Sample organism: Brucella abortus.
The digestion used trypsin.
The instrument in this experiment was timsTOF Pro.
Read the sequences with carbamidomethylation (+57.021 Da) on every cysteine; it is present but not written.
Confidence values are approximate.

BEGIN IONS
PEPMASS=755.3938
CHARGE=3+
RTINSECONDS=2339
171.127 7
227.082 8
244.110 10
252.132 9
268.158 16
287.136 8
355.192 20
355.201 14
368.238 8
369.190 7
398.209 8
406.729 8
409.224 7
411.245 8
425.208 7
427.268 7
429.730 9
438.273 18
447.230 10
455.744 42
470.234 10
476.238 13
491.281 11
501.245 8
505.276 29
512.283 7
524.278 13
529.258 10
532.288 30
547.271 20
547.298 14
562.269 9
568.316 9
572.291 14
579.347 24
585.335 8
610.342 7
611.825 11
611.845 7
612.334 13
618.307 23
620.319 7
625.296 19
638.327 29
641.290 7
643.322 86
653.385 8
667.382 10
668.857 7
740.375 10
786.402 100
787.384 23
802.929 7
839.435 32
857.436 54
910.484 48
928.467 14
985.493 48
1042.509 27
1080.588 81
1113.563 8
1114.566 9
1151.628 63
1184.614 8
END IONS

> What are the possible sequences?
WGVSAAAPVAVAAAGGAAPAAAAEEK, probability 0.99

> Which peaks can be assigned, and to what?
786.40 (y8) | 643.32 (b7) | 1080.59 (b12) | 1151.63 (b13) | 857.44 (y9) | 910.48 (b10) | 985.49 (y11) | 455.74 (y10-H2O++) | 839.44 (b9) | 1042.51 (y12) | 618.31 (y6) | 547.27 (y5) | 438.27 (int(PVAVA)) | 928.47 (y10) | 572.29 (b6) | 476.24 (y4) | 529.26 (y5-H2O) | 244.11 (b2) | 740.38 (b8) | 1114.57 (y13 isotope) | 501.25 (b5) | 1113.56 (y13) | 668.86 (y16-H2O++) | 802.93 (y19-NH3++)

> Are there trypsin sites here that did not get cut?
None present.

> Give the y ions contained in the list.
y4, y5, y6, y8, y9, y10, y11, y12 and y13.